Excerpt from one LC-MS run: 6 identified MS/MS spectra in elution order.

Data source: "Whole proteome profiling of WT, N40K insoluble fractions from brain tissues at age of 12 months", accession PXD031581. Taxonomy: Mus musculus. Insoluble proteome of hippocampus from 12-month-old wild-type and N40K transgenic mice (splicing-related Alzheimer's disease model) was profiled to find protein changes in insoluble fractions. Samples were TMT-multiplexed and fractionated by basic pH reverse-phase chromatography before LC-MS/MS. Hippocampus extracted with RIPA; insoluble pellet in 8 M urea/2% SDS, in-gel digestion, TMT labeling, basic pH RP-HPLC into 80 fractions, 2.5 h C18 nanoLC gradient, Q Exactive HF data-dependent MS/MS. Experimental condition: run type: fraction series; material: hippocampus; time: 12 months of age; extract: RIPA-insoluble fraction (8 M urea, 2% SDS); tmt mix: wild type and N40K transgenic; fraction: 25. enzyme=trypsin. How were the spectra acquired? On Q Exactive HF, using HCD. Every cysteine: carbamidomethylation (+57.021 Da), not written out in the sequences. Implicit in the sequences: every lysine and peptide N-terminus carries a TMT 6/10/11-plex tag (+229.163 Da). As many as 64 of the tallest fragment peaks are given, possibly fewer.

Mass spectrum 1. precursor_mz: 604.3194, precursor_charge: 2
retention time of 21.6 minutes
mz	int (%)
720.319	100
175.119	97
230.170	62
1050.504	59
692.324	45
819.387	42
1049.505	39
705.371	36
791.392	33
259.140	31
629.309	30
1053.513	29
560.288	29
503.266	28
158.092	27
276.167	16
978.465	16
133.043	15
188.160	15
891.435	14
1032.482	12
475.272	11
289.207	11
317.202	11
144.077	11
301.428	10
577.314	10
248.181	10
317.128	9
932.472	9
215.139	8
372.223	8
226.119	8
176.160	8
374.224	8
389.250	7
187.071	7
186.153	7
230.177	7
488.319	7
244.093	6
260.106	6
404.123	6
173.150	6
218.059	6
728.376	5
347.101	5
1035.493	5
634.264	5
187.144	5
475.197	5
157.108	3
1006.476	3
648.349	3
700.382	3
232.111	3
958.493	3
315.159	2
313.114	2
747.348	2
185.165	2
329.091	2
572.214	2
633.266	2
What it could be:
* SGEGCVITR: very high
Assigned peaks: 175.119 (y1), 276.167 (y2), 389.250 (y3), 488.319 (y4), 648.349 (y5), 705.371 (y6), 891.435 (y8), 317.202 (b1), 374.224 (b2), 503.266 (b3), 560.288 (b4), 720.319 (b5), 819.387 (b6), 932.472 (b7), 157.108 (y1-H2O), 158.092 (y1-NH3), 259.140 (y2-NH3), 372.223 (y3-NH3), 289.207 (a1), 475.272 (a3), 692.324 (a5), 791.392 (a6), 187.071 (internal GE), 187.144 (internal IT-CO), 215.139 (internal IT), 218.059 (internal GC), 232.111 (internal CV-CO), 244.093 (internal GEG), 260.106 (internal CV), 317.128 (internal GCV), 329.091 (internal EGC-H2O), 347.101 (internal EGC), 404.123 (internal GEGC), 133.043 (imm(C(cam))), 230.170 (cleaved tag)

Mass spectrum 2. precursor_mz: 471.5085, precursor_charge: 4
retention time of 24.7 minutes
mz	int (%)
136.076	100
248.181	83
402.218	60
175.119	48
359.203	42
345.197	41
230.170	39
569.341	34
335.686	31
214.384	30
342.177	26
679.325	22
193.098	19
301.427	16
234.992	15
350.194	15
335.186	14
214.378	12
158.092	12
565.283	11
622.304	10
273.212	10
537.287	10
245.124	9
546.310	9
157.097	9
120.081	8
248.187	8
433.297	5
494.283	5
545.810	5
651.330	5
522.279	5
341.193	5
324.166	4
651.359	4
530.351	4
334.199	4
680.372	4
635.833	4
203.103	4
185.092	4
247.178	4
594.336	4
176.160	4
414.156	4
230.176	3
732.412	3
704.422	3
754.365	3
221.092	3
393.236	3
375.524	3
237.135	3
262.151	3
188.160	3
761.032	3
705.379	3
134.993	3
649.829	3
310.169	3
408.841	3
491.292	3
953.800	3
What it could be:
* DGYGGPPRREPLPSR: very high
Assigned peaks: 175.119 (y1), 262.151 (y2), 359.203 (y3), 569.341 (y5), 345.197 (b1), 402.218 (b2), 565.283 (b3), 622.304 (b4), 679.325 (b5), 158.092 (y1-NH3), 245.124 (y2-NH3), 341.193 (y3-H2O), 342.177 (y3-NH3), 680.372 (y6-H2O), 545.810 (y9-NH3++), 594.336 (y10-NH3++), 651.359 (y12-NH3++), 537.287 (a3), 651.330 (a5), 157.097 (internal PS-CO), 185.092 (internal PS), 193.098 (internal GY-CO), 221.092 (internal GY), 136.076 (imm(Y)), 230.170 (cleaved tag)

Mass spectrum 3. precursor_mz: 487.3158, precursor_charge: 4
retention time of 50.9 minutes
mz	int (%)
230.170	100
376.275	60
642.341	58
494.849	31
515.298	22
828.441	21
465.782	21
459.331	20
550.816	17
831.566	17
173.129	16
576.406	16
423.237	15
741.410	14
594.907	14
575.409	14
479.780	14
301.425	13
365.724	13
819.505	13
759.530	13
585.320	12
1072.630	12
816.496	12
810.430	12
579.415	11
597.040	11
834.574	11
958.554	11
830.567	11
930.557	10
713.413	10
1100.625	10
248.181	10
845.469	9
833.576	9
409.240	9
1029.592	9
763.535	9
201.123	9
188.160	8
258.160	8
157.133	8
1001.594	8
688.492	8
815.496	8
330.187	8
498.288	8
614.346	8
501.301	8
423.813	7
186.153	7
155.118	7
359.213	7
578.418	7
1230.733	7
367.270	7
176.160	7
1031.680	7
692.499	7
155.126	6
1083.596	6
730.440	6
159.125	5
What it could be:
* ERSGVSLAALKK: very high
Assigned peaks: 376.275 (y1), 367.270 (y2++), 423.813 (y3++), 459.331 (y4++), 494.849 (y5++), 594.907 (y7++), 359.213 (b1), 258.160 (b2++), 330.187 (b4++), 845.469 (b6), 423.237 (b6++), 958.554 (b7), 479.780 (b7++), 1029.592 (b8), 515.298 (b8++), 1100.625 (b9), 550.816 (b9++), 498.288 (b2-NH3), 585.320 (b3-NH3), 642.341 (b4-NH3), 741.410 (b5-NH3), 828.441 (b6-NH3), 1083.596 (b9-NH3), 930.557 (a7), 1001.594 (a8), 1072.630 (a9), 173.129 (internal SL-CO), 201.123 (internal SL), 230.170 (cleaved tag)

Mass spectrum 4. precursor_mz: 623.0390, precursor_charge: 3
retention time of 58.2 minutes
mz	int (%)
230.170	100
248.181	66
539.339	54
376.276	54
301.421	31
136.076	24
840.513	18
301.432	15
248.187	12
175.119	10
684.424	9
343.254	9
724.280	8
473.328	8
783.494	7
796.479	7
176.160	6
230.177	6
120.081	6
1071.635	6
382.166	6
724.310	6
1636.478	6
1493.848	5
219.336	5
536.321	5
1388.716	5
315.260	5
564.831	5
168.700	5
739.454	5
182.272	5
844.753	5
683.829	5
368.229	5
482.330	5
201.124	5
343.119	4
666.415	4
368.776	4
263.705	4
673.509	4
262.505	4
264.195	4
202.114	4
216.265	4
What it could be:
* LRTTVGVDGSLYK: high
Assigned peaks: 376.276 (y1), 539.339 (y2), 739.454 (y4), 796.479 (y5), 343.254 (b1), 1071.635 (b8), 536.321 (b8++), 564.831 (b9++), 482.330 (b2-NH3), 684.424 (b4-NH3), 783.494 (b5-NH3), 840.513 (b6-NH3), 315.260 (a1), 136.076 (imm(Y)), 230.170 (cleaved tag)

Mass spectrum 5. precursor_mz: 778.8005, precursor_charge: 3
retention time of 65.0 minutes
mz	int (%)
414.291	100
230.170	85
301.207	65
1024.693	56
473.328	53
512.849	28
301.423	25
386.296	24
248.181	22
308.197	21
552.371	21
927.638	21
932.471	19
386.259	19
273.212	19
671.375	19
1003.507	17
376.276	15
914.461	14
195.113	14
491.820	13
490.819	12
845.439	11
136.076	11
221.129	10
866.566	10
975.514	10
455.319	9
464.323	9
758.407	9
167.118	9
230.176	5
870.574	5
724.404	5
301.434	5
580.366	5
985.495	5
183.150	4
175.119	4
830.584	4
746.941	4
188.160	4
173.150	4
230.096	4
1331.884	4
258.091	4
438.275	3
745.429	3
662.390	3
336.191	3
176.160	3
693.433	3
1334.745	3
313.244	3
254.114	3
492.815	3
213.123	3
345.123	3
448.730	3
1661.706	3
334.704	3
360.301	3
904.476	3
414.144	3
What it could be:
* AIPCSSSAPPLPPKPK: very high
Assigned peaks: 376.276 (y1), 473.328 (y2), 830.584 (y3), 927.638 (y4), 464.323 (y4++), 1024.693 (y5), 512.849 (y5++), 1331.884 (y8), 301.207 (b1), 414.291 (b2), 671.375 (b4), 758.407 (b5), 845.439 (b6), 932.471 (b7), 1003.507 (b8), 455.319 (y2-H2O), 914.461 (b7-H2O), 985.495 (b8-H2O), 273.212 (a1), 386.296 (a2), 904.476 (a7), 975.514 (a8), 167.118 (internal PP-CO), 195.113 (internal PP), 230.096 (internal PC-CO), 258.091 (internal PC), 308.197 (internal PPL), 345.123 (internal PCS), 552.371 (internal PPK), 230.170 (cleaved tag)

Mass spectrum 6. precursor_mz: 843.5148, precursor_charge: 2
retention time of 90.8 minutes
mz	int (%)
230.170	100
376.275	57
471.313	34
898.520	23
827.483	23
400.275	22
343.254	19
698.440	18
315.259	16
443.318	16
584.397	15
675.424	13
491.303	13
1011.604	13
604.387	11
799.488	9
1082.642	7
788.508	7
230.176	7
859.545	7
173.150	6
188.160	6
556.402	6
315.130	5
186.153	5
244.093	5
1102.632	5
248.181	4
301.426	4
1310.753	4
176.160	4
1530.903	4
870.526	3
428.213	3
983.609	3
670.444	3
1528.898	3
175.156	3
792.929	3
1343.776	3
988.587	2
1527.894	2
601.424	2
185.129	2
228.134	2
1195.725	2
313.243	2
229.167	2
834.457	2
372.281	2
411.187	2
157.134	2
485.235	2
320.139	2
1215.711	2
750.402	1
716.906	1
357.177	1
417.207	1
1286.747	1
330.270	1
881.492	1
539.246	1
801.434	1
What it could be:
* LGALNEALALDK: very high
Assigned peaks: 376.275 (y1), 491.303 (y2), 604.387 (y3), 675.424 (y4), 788.508 (y5), 859.545 (y6), 988.587 (y7), 1102.632 (y8), 1215.711 (y9), 1286.747 (y10), 1343.776 (y11), 343.254 (b1), 400.275 (b2), 471.313 (b3), 584.397 (b4), 698.440 (b5), 827.483 (b6), 898.520 (b7), 1011.604 (b8), 1082.642 (b9), 1195.725 (b10), 1310.753 (b11), 881.492 (b7-NH3), 315.259 (a1), 372.281 (a2), 443.318 (a3), 556.402 (a4), 670.444 (a5), 799.488 (a6), 870.526 (a7), 983.609 (a8), 157.134 (internal AL-CO), 185.129 (internal AL), 228.134 (internal LN), 244.093 (internal NE), 315.130 (internal NEA), 357.177 (internal LNE), 428.213 (internal ALNE), 230.170 (cleaved tag)